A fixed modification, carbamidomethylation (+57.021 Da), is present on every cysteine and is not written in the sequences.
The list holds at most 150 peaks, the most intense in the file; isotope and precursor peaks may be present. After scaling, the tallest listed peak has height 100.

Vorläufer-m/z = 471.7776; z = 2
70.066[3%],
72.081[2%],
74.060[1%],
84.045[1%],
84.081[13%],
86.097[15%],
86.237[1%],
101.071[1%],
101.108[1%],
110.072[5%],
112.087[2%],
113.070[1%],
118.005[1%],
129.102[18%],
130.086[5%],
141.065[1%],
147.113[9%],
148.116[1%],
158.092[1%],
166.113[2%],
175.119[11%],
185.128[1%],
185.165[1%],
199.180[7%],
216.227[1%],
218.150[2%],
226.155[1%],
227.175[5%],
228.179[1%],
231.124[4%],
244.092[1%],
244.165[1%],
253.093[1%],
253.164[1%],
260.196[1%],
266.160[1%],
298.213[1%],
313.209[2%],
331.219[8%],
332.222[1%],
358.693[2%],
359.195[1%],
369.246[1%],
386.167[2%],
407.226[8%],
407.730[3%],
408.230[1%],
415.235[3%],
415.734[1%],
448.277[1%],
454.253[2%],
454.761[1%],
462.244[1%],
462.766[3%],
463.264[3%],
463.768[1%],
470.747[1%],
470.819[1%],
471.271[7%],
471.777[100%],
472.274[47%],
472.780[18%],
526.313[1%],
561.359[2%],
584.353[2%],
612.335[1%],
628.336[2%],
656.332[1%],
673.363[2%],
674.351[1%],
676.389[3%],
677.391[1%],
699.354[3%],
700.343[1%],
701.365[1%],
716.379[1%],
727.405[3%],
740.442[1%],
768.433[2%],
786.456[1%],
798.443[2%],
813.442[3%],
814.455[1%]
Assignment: ILAAQDRR - 99%
Modified residues: none | Elemental formula: C39H71N15O12 | Calculated mass: 941.5407 Da | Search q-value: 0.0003 | Protein match: Dolichyl-diphosphooligosaccharide--protein glycosyltransferase subunit 1 (100116460, A0A7M7J4Z7) | Protein positions: 477-484 | Neutral mass: 941.541 Da | Order not shown by the fragments: Q5-D6
Annotation: imm Q-NH3 (84.045); imm L/I (86.097); imm Q (101.071); imm R-NH3 (112.087); y1-NH3 (158.092); y1 (175.119); a2 (199.180); b2 (227.175); b2 isotope (228.179); b3 (298.213); y2-H2O (313.209); y2 (331.219); y2 isotope (332.222); y6 2+ (358.693); y6 2+ isotope (359.195); b4 (369.246); int AAQD (386.167); y7 2+ (415.235); y7 2+ isotope (415.734); parent 2+ (471.777); parent 2+ isotope (472.274); parent 2+ 2nd isotope (472.780); b6 (612.335); y6-NH3 (699.354); y6 (716.379); a7 (740.442); b7 (768.433)

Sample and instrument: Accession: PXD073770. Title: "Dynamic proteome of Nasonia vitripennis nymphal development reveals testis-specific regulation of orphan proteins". The sample comes from Nasonia vitripennis. Proteins were proteolysed with trypsin. The experiment used Q Exactive HF as its mass spectrometer.